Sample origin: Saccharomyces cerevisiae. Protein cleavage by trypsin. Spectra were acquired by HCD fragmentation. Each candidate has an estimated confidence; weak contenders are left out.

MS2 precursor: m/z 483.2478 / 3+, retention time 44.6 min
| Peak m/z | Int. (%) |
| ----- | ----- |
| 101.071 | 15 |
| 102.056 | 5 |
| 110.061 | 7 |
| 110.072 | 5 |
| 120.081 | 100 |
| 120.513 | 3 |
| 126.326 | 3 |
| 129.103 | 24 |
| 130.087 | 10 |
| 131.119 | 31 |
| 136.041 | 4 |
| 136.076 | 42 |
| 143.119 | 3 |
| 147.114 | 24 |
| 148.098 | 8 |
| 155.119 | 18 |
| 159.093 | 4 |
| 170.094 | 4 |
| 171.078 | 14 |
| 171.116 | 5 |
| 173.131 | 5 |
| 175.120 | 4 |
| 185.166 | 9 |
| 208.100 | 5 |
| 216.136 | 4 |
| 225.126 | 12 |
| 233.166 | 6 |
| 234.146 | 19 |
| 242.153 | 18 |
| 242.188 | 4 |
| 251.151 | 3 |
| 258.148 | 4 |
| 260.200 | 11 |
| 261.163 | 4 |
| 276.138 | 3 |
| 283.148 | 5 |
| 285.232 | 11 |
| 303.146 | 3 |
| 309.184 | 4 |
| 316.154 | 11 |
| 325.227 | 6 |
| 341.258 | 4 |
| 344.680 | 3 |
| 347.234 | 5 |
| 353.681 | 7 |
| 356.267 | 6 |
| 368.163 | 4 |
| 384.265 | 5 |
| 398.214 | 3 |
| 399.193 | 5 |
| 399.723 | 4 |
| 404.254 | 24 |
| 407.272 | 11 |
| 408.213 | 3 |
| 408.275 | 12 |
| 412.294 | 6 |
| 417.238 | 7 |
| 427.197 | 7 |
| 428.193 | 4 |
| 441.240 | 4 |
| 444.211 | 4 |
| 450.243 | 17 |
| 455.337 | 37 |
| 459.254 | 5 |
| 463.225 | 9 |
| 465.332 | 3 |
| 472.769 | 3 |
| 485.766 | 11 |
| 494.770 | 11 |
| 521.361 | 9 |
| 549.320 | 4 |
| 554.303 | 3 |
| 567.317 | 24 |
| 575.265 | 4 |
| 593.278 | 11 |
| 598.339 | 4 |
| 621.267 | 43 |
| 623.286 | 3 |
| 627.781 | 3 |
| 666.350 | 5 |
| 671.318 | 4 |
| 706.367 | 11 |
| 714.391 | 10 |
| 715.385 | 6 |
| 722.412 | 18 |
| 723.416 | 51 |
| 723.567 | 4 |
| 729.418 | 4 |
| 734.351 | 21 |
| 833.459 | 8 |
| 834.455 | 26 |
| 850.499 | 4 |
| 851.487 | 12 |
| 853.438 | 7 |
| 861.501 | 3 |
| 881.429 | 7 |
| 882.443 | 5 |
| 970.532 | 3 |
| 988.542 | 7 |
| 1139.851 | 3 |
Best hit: YRDGELFYGLSK
ID confidence: confident
Alternatives: -
Modified residues: none; Precursor mass error: +5.0 ppm; Cleavages seen: 7 of 11; From protein: Large ribosomal subunit protein mL41 (MRPL27, P36526); Protein's organism: Saccharomyces cerevisiae; Precursor neutral mass: 1446.722 Da
Peak assignments: 102.056: imm E | 120.081: imm F | 129.103: y1-H2O | 130.087: y1-NH3 | 136.076: imm Y | 147.114: y1 | 216.136: y2-H2O | 234.146: y2 | 258.148: internal-GLS | 303.146: b2-NH3 | 347.234: y3 | 368.163: internal-FYG | 404.254: y4 | 567.317: y5 | 621.267: b5 | 714.391: y6 | 734.351: b6 | 881.429: b7